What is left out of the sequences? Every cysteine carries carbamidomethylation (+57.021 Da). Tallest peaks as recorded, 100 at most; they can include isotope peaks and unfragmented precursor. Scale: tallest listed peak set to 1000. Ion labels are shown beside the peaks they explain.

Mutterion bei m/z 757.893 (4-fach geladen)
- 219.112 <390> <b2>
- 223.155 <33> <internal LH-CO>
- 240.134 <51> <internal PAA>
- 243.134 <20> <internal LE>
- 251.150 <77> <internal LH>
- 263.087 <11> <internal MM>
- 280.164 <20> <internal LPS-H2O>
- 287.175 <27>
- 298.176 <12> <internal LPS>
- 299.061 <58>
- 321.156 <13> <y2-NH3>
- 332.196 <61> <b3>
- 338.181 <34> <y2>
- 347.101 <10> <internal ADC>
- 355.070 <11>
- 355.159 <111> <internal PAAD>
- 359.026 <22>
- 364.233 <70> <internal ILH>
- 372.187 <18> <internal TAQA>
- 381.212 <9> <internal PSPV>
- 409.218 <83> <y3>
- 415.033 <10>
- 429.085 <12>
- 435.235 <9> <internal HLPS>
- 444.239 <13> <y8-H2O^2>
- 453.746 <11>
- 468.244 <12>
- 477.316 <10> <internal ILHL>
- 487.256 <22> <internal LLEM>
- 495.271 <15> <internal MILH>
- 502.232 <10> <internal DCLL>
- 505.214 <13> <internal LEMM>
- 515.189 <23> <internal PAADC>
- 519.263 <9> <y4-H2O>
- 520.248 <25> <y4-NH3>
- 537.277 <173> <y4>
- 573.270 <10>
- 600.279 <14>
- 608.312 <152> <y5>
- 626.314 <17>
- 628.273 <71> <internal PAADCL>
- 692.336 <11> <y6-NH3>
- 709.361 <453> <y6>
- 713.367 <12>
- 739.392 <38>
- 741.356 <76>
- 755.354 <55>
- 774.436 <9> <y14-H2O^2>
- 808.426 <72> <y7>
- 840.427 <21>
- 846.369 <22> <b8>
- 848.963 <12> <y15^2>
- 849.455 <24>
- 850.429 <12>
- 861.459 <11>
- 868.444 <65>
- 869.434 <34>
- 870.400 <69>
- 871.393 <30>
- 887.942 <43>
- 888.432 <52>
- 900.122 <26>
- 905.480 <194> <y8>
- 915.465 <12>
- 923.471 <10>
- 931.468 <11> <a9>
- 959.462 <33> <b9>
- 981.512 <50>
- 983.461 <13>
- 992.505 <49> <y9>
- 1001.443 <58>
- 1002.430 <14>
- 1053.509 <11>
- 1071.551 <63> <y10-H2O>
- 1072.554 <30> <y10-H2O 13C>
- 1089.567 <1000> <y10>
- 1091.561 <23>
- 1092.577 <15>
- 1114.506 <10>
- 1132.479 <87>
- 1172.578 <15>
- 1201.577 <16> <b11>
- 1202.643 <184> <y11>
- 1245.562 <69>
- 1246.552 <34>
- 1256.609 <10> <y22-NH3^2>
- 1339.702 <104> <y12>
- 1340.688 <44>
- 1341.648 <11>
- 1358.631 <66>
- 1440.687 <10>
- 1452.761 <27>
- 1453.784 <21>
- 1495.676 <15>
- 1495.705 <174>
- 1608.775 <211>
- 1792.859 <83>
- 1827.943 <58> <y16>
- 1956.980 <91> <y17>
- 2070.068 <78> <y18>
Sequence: AFLPAADCLLEMMILHLPSPVTAQAYR
Posterior probability: 99%
Mods: only the fixed ones
Theoretical neutral mass: 3027.5384 Da
Intensity explained: 69%
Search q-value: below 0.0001
Organism: Sordaria macrospora
Precursor neutral mass: 3027.543 Da
Residues whose order the peaks leave open: A1-F2, P4-C8, M13-L15, Y26-R27

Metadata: Organism: Sordaria macrospora. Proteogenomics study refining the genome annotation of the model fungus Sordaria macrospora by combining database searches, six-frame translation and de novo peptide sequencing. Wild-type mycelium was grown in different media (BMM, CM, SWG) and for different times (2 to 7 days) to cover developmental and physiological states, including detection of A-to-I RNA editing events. Sample details: strain: R19027 (wild type); genotype: wild type; genome: PRJNA391581; material: mycelium; time: 7 days; medium: BMM liquid medium; method: trypsin digestion, pH 8. Digestion: trypsin.